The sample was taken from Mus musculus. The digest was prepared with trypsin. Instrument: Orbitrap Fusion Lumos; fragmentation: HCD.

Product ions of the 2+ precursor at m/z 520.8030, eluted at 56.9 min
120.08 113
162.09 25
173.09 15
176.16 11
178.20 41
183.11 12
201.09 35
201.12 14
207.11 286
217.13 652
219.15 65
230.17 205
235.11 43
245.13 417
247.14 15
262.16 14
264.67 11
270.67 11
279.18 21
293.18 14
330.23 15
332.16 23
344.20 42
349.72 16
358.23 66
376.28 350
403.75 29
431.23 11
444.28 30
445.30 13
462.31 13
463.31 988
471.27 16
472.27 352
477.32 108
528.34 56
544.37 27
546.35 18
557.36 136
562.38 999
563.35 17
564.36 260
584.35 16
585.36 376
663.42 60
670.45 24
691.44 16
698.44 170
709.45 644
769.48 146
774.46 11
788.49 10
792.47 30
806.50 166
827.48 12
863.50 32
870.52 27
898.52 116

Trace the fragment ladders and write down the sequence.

A neutral mass of 1039.591 Da follows from the precursor at m/z 520.8030 with charge 2+.

The y ions, taken from the C-terminus, build up from water plus a proton (19.018):
y1 376.28: +357.26 = K(+229.16)
y2 463.31: +87.03 = S
y3 562.38: +99.07 = V
y4 709.45: +147.07 = F
y5 806.50: +97.05 = P
From: last y ion; to: whole peptide (MH+); difference: 234.10 = possibly A + Y, or F + S, or H + P (order not shown)

The b series is read from the N-terminus and starts from a proton (1.007):
b2 235.11: +234.10 = possibly A + Y, or F + S, or H + P (order not shown)
b3 332.16: +97.05 = P

What the steps support is [234.10 Da]PFVSK[+229.1629]; they leave the rest open.

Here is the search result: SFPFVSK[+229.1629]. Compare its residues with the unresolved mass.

SF accounts for the 234.10 gap (calc. 234.100).
The whole peptide comes to 1039.591 Da, against 1039.591 measured.

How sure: confident, 98%
Identified fragments: y3 562.38, y2 463.31, int. FP-CO 217.13, y4 709.45, int. FP 245.13, y1 376.28, a2 207.11, whole tag 230.17, y5 806.50, Imm-F 120.08, int. FV-CO 219.15, b2 235.11, int. PFV 344.20, y5^2 403.75, y3-H2O 544.37, b3 332.16, y4-H2O 691.44, int. FV 247.14, y2-H2O 445.30, int. PFVS 431.23, y5-H2O 788.49